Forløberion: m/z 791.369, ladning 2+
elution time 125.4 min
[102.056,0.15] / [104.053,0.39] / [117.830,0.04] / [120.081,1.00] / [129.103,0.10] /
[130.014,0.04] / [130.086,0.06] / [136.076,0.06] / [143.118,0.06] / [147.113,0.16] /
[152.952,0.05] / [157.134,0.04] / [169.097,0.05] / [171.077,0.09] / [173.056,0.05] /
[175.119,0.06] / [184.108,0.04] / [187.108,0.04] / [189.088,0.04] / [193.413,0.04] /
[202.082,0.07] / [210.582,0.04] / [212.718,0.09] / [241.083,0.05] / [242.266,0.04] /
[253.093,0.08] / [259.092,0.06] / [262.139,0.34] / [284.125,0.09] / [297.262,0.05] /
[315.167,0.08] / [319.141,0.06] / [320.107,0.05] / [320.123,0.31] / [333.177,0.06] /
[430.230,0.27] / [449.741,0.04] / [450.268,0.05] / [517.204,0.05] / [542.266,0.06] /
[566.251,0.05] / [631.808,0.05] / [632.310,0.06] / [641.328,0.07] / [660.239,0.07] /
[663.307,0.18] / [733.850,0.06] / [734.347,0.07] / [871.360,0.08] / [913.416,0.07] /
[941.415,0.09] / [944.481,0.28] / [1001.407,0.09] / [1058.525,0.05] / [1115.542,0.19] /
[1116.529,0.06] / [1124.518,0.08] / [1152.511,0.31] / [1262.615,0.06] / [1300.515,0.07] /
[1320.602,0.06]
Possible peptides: unassigned
Measured neutral mass: 1580.723 Da

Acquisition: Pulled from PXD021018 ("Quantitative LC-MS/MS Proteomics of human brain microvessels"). Taxonomy: Homo sapiens. Label-free quantitative proteomics of microvessels isolated from human brain samples to measure drug-metabolizing enzymes, transporters and other proteins for use in physiologically based pharmacokinetic models. The samples are individual donor brains. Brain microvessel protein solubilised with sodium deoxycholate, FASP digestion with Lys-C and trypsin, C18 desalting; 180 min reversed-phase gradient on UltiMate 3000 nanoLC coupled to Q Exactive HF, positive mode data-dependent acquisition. Experimental condition: material: brain microvessels; extract: tryptic peptides (FASP). Protease: trypsin. Setup: Q Exactive HF, HCD.